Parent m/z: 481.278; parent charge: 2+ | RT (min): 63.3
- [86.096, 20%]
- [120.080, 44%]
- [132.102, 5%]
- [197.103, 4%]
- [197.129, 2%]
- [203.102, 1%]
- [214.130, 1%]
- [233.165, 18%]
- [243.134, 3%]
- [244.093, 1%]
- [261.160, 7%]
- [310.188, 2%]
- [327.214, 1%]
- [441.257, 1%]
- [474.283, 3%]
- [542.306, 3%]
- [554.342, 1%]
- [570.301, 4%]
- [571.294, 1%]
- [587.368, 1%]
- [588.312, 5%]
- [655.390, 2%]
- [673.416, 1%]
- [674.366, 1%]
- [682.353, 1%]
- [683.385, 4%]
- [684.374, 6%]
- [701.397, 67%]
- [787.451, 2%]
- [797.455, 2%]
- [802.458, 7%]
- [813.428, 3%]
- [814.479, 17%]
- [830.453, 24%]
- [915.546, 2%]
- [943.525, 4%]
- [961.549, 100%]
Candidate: FLGRINEI
Posterior probability: 0.99
Also possible: nothing close
Modifications: none; Explained intensity: 70%; From protein: Mitochondrial disaggregase (CLPB, Q9H078); Protein positions: 558-565
Identified fragments: {"86.096": "immonium L/I", "120.080": "immonium F", "132.102": "y1", "214.130": "int. GR", "233.165": "a2", "243.134": "y2-H2O", "244.093": "int. NE", "261.160": "b2", "327.214": "int. LGR", "441.257": "int. GRIN", "474.283": "b4", "587.368": "b5", "683.385": "y6-H2O", "797.455": "y7-NH3", "802.458": "a7", "813.428": "b7-NH3", "814.479": "y7", "830.453": "b7", "961.549": "precursor"}

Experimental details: Taxonomy: Homo sapiens. The sample: run type: fraction series; strain: SK-N-MC expressing HLA-A*02:01; material: cells; health: Ewing sarcoma; treatment: untreated; extract: HLA class I peptides (bb7.2 immunoprecipitation); fraction: 3. Enzyme: none (no digestion step). Which instrument? Orbitrap Fusion.